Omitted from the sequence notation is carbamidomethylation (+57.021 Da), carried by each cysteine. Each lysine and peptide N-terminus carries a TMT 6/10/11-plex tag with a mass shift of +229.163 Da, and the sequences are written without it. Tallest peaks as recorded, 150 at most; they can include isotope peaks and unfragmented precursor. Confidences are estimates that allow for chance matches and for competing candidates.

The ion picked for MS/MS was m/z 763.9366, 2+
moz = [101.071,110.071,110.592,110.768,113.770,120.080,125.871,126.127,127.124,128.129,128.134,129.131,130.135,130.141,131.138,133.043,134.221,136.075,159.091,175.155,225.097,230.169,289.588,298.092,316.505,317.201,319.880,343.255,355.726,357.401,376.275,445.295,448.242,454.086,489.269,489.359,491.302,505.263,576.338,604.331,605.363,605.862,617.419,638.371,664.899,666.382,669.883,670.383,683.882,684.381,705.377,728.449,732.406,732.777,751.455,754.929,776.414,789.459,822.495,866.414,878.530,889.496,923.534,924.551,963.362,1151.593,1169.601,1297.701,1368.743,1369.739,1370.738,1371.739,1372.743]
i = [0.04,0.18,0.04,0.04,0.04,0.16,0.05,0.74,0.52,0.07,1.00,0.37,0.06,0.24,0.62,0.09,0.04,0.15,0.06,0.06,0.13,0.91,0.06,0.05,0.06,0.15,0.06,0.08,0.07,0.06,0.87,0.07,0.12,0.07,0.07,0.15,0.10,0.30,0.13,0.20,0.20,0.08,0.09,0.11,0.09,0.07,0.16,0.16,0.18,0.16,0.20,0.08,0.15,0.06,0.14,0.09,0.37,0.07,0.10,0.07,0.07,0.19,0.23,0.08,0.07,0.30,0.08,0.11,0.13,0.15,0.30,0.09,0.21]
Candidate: SMGVTALFDK
Reliability: 0.99
PTMs: only the fixed ones; Formula: C63[13C]8H117N13[15N]2O19S; Calculated mass: 1525.8580 Da; Precursor error: +0.4 ppm; Explained intensity: 64%; Cleavages seen: 9 of 9; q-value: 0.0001; Organism: Felis catus; Observed mass: 1525.859 Da; Residues the ladder does not order: none
Peak labels: imm F 120.080 | tag reporter 126.127 | tag reporter 127.124 | tag reporter 128.129 | tag reporter 128.134 | tag reporter 129.131 | tag reporter 130.135 | tag reporter 130.141 | tag reporter 131.138 | whole tag 230.169 | b1 317.201 | y1 376.275 | b2 448.242 | y2 491.302 | b3 505.263 | a4 576.338 | b4 604.331 | y3 638.371 | b5 705.377 | y4 751.455 | p-H2O 2+ 754.929 | b6 776.414 | y5 822.495 | b7 889.496 | y6 923.534 | b9 1151.593

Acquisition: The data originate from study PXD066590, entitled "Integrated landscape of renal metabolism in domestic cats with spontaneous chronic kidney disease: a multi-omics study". The sample is from Felis catus. Sample conditions: material: kidney medulla. The proteins underwent trypsin digestion. Data acquired on Orbitrap Fusion Lumos.